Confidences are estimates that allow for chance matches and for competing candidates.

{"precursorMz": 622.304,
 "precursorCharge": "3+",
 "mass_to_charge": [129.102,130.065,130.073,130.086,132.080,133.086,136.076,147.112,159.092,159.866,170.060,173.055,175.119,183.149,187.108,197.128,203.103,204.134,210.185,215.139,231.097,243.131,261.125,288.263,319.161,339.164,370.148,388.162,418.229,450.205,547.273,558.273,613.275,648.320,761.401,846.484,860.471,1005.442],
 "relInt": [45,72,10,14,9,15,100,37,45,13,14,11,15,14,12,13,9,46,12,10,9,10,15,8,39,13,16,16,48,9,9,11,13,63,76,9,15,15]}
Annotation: y1 (147.112); y2 (204.134); y3 (319.161); y4 (418.229); y5 (547.273); y6 (648.320); y7 (761.401); y8 (860.471); b2 (173.055); b9 (1005.442); y1-H2O (129.102); y1-NH3 (130.086); y2-NH3 (187.108); int(LT-H2O) (197.128); int(TE-CO) (203.103); int(LT) (215.139); int(TE) (231.097); int(PY) (261.125); Y immonium (136.076); W immonium (159.092)
Match: GDGWLTDPYVLTEVDGK (firm, 99%)
Mods: none
Theoretical neutral mass: 1863.8891 Da
Bond coverage: 9 of 16
From protein: Beta-Ala-His dipeptidase (CNDP1, Q96KN2)
Observed mass: 1863.890 Da

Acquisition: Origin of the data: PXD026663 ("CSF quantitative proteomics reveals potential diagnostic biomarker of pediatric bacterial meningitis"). Source species: Homo sapiens. Sample details: material: cerebrospinal fluid. The digestion used trypsin. For these measurements the instrument was Q Exactive. Fragment peaks have been charge-reduced to 1+ wherever their charge could be determined.